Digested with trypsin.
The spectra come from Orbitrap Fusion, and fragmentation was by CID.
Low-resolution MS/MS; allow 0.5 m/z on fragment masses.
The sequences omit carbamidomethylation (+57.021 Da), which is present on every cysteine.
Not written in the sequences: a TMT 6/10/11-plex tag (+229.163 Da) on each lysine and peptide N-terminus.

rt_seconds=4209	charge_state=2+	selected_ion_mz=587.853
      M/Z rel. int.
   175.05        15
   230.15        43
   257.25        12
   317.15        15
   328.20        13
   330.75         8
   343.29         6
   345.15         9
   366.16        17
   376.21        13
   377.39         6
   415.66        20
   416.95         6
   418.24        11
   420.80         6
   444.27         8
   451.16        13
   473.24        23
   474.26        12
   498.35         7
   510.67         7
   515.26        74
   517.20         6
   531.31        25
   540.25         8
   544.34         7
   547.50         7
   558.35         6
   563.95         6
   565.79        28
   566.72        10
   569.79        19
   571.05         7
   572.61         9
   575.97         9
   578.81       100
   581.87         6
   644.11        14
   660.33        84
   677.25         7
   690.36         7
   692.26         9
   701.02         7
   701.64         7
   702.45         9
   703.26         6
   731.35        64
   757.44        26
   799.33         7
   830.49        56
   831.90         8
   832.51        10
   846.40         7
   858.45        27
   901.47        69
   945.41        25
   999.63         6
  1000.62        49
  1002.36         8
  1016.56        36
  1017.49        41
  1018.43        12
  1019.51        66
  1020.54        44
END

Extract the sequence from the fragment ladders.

The precursor ion (m/z 587.853, charge 2+) has a neutral mass of 1173.691 Da.

For the y series, read from the C-terminus and start from water plus a proton (19.018):
y1 175.05: +156.03 = R
y3 345.15: +170.10 = a gap that could be A + V, or G + L/I
y4 444.27: +99.12 = V
y5 515.26: +70.99 = A
y7 757.44: +242.18 = a gap that could be E + L/I, or N + Q
y8 858.45: +101.01 = T
From the last y ion to the whole peptide (MH+): 316.25 = S with the terminal +229.16

b ladder, starting at 1.007 for a proton, read from the N-terminus:
b1 317.15: +316.14 = S with the terminal +229.16
b2 418.24: +101.09 = T
b3 531.31: +113.07 = L/I
b4 660.33: +129.02 = E
b5 731.35: +71.02 = A
b6 830.49: +99.14 = V
b7 901.47: +70.98 = A
b8 1000.62: +99.15 = V
From the last b ion to the whole peptide (MH+, less water): 156.07 = R

Peptide match STLEAVAVR; calc. mass 1173.692 Da. These steps cannot tell L from I.

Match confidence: 0.99
Marked peaks: {"175.05": "y1", "345.15": "y3", "444.27": "y4", "515.26": "y5", "757.44": "y7", "858.45": "y8", "317.15": "b1", "418.24": "b2", "531.31": "b3", "660.33": "b4", "731.35": "b5", "830.49": "b6", "901.47": "b7", "1000.62": "b8", "328.20": "y3-NH3", "498.35": "y5-NH3", "578.81": "prec-H2O++"}